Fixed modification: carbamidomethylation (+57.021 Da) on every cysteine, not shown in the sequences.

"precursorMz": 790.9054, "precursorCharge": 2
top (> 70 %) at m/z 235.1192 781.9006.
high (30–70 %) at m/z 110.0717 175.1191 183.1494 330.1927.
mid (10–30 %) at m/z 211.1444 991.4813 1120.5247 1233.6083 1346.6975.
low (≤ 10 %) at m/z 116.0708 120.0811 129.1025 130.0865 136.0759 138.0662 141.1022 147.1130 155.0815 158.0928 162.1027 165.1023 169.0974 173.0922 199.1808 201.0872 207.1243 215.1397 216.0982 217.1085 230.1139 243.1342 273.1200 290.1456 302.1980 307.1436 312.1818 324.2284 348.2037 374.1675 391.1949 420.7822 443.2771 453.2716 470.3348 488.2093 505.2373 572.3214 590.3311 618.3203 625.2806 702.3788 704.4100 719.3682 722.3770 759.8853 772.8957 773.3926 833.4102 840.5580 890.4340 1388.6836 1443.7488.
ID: HPILETGNTLNTDR
P(correct): 0.99
Chemical formula: C66H109N21O24; Calculated monoisotopic mass: 1579.7954 Da; Mass error: +0.5 ppm; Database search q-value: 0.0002; Residues whose order the peaks leave open: none
Fragment annotation: 175.12 -> y1 +R, 290.15 -> y2 +D, 391.19 -> y3 +T, 505.24 -> y4 +N, 618.32 -> y5 +L, 719.37 -> y6 +T, 833.41 -> y7 +N, 890.43 -> y8 +G, 991.48 -> y9 +T, 1120.52 -> y10 +E, 1233.61 -> y11 +L, 1346.70 -> y12 +I, 1443.75 -> y13 +P, 722.38 -> y13 2+, 235.12 -> b2 +HP, 348.20 -> b3 +I, 590.33 -> b5 +LE, 158.09 -> y1-NH3, 273.12 -> y2-NH3, 374.17 -> y3-NH3, 488.21 -> y4-NH3, 217.11 -> b2-H2O, 330.19 -> b3-H2O, 443.28 -> b4-H2O, 572.32 -> b5-H2O, 1388.68 -> b13-H2O, 207.12 -> a2, 781.90 -> parent-H2O 2+, 183.15 -> internal PI-CO, 211.14 -> internal PI, 215.14 -> internal TL, 216.10 -> internal NT, 243.13 -> internal LE, 324.23 -> internal PIL, 453.27 -> internal PILE, 110.07 -> Imm-H

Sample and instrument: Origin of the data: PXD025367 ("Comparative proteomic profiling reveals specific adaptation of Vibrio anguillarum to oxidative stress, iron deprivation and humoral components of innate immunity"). Cultures in LB with 2% salt (LBs20) at 25°C harvested at several OD600 values or grown in M9va with salmon serum; pellet and secretome separated, bead homogenization, TCA precipitation, trypsin digestion, nanoLC-MS/MS on Ultimate 3000 with Q Exactive. Recorded for this sample: organism: Vibrio anguillarum. Digest: trypsin. Mass spectrometer: Q Exactive. Fragmentation method: HCD.